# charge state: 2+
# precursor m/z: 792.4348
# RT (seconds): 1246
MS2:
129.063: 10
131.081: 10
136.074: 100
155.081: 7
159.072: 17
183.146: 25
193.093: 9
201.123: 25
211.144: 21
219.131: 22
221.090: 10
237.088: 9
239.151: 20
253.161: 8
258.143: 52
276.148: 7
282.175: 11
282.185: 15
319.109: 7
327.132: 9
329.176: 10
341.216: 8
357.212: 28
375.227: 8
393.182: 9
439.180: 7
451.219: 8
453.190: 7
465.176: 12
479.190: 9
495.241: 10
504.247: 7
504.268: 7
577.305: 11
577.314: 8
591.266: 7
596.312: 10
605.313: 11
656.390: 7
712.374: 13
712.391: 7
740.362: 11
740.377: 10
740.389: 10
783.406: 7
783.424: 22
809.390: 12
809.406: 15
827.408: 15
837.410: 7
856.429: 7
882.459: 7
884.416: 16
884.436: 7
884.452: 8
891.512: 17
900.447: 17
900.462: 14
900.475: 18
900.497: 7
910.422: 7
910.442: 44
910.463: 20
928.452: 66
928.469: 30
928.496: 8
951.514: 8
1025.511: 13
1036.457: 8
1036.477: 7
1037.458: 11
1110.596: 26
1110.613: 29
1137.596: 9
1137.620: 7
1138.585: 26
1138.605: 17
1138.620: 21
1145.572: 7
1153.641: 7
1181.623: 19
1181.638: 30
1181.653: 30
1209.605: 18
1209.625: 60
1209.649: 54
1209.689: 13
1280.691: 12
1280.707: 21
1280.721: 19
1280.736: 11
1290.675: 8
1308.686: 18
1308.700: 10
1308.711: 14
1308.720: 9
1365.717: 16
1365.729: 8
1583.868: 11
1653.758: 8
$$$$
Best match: GRISYYSTPIAVGTV
Confidence: 0.99
Mods: none; Theoretical neutral mass: 1582.8355 Da; Precursor mass error: +12.3 ppm; Backbone bonds with an ion: 9 of 14; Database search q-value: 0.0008; Protein's organism: Homo sapiens; Observed mass: 1582.855 Da; Stretches of unproven order: G1-Y5, T14-V15
Labelled peaks: y2 = 219.131, y3 = 276.148, y4 = 375.227, y7 = 656.390, b5 = 577.305, b6 = 740.377, b7 = 827.408, b8 = 928.452, b9 = 1025.511, b10 = 1138.585, b11 = 1209.625, b11++ = 605.313, b12 = 1308.700, b13 = 1365.717, y2-H2O = 201.123, y3-H2O = 258.143, y4-H2O = 357.212, b7-H2O = 809.390, b8-H2O = 910.442, b9-H2O++ = 504.247, b11-H2O++ = 596.312, b12-H2O = 1290.675, a6 = 712.374, a8 = 900.462, a10 = 1110.596, a11 = 1181.638, a12 = 1280.691, parent-H2O++ = 783.424, int. PIA = 282.185, int. AVGT = 329.176, int. IAVG = 341.216, Y immonium = 136.074

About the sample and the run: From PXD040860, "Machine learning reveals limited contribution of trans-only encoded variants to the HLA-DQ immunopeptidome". The sample under study is from Homo sapiens. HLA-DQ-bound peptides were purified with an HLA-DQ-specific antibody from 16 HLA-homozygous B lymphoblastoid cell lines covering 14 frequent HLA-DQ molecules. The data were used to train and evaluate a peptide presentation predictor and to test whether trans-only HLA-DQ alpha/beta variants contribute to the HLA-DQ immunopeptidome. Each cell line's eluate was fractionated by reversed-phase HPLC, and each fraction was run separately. Sample details: run type: fraction series; strain: IHW09061; material: HLA-homozygous B lymphoblastoid cells; medium: RPMI with 15% fetal bovine serum and sodium pyruvate; extract: HLA-DQ-bound peptides (SPVL3 antibody affinity eluate); fraction: RP-HPLC fraction 22. Take into account that no protease digestion was applied to these peptides. Instrument of acquisition: TripleTOF 5600.